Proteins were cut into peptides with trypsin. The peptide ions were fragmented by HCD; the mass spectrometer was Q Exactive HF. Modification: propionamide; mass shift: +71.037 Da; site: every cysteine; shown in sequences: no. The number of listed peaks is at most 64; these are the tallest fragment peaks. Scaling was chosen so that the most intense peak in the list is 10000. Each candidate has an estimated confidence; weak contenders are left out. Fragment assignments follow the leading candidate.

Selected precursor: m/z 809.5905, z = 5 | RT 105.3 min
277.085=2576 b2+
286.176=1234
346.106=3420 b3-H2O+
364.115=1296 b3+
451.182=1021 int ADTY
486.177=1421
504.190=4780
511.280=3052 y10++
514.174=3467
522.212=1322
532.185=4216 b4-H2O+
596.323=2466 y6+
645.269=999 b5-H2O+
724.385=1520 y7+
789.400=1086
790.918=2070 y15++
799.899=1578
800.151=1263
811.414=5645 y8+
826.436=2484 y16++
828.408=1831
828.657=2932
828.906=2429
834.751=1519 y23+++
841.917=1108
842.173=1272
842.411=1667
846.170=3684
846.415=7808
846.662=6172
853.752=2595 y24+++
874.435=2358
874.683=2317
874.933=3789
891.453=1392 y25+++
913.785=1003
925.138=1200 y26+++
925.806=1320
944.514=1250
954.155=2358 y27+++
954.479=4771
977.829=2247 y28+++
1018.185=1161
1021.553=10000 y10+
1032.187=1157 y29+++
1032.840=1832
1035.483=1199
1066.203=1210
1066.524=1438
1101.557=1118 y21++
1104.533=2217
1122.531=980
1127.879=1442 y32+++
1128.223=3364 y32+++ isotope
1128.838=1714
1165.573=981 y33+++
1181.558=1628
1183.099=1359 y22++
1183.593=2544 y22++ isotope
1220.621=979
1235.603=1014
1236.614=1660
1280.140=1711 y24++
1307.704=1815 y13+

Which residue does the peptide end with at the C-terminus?
Arginine (R).

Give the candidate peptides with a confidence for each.
EM[Oxidation]SWIADTYASTIGHYDINAHACVTGKPISQGGIHGR
Est. probability: 0.99

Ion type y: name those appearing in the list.
y6, y7, y8, y10, y13, y15, y16, y21, y22, y23, y24, y25, y26, y27, y28, y29, y32 and y33.

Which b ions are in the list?
b2 and b3.

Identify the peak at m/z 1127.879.
That's y32+++ at m/z 1127.879, in other words the last 32 residues (ADTYASTIGHYDINAHACVTGKPISQGGIHGR), charge 3+.